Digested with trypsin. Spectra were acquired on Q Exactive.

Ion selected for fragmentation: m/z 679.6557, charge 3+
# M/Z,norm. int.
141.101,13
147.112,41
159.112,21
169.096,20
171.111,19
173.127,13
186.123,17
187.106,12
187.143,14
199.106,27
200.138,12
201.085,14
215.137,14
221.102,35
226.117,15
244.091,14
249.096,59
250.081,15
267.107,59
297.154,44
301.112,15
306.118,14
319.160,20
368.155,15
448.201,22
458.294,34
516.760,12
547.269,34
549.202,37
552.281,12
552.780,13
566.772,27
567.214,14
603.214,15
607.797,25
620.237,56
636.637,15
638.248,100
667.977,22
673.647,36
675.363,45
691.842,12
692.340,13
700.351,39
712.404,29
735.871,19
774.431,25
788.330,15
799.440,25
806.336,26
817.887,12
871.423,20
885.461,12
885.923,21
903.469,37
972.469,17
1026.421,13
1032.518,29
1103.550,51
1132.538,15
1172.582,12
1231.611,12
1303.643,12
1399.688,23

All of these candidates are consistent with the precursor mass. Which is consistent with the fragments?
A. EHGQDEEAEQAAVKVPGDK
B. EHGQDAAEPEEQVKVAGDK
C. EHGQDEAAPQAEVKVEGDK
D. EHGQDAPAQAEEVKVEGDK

The answer is D. Count the b and y ions that match: 6 for A, 9 for B, 11 for C and 21 for D.

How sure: very high, 99%
Identified fragments: y1 = 147.112; y3 = 319.160; y4 = 448.201; y5 = 547.269; y6 = 675.363; y7 = 774.431; y8 = 903.469; y9 = 1032.518; y9^2 = 516.760; y10 = 1103.550; y10^2 = 552.281; y11 = 1231.611; y13 = 1399.688; y13^2 = 700.351; y14^2 = 735.871; y17^2 = 885.923; y18^3 = 636.637; b2 = 267.107; b5 = 567.214; b6 = 638.248; b7^2 = 368.155; b8 = 806.336; y8-18 = 885.461; y11-17^2 = 607.797; y13-17^2 = 691.842; b2-18 = 249.096; b3-18 = 306.118; b5-18 = 549.202; b6-18 = 620.237; b8-18 = 788.330; parent-18^3 = 673.647; AP-28 internal = 141.101; AP internal = 169.096; AE internal = 201.085; QD internal = 244.091; PAQ internal = 297.154; GQD internal = 301.112; y10^2 M+1 = 552.780; y13-17^2 M+1 = 692.340